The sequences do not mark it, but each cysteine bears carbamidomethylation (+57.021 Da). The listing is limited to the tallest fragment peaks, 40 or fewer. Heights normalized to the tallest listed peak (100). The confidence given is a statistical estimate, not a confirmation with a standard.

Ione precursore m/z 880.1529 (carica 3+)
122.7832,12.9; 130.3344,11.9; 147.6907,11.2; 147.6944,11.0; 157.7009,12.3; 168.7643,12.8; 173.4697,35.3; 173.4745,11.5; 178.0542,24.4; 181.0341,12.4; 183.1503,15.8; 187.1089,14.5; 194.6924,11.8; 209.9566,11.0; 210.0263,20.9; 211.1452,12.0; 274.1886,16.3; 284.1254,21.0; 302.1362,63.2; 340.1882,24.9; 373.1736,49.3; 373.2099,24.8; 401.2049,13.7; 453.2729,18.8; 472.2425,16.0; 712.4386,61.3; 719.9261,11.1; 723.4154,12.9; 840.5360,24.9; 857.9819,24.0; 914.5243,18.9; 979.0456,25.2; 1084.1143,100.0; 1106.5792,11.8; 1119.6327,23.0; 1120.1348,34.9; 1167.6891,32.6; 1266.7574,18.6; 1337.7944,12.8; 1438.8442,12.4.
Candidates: {"VSDVAPIELFETAVNNVKPLVEVR": 0.99}
PTMs: none
Calculated mass: 2637.4378 Da
Fragment annotation:
y2+	274.1886
y6+	712.4386
y7+	840.5360
y10+	1167.6891
y11+	1266.7574
y12+	1337.7944
y13+	1438.8442
y13++	719.9261
y15++	857.9819
y16++	914.5243
y17++	979.0456
y19++	1084.1143
y20++	1119.6327
b2+	187.1089
b3+	302.1362
b4+	401.2049
b5+	472.2425
b3-H2O+	284.1254
a4+	373.2099
PI-CO internal	183.1503
PI internal	211.1452
PIE internal	340.1882
SDVA internal	373.1736
PIEL internal	453.2729
y20++ iso1	1120.1348

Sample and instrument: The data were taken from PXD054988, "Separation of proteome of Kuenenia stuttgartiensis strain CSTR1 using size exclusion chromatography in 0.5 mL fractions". Sample source (organism): Candidatus Kuenenia stuttgartensis. Experimental condition: run type: fraction series; strain: CSTR1; material: cell extract; extract: size exclusion fraction F4 (0.5 mL); fraction: F4. Proteins were digested with trypsin. The fragmentation method was HCD, and the measurements were made on Orbitrap Fusion.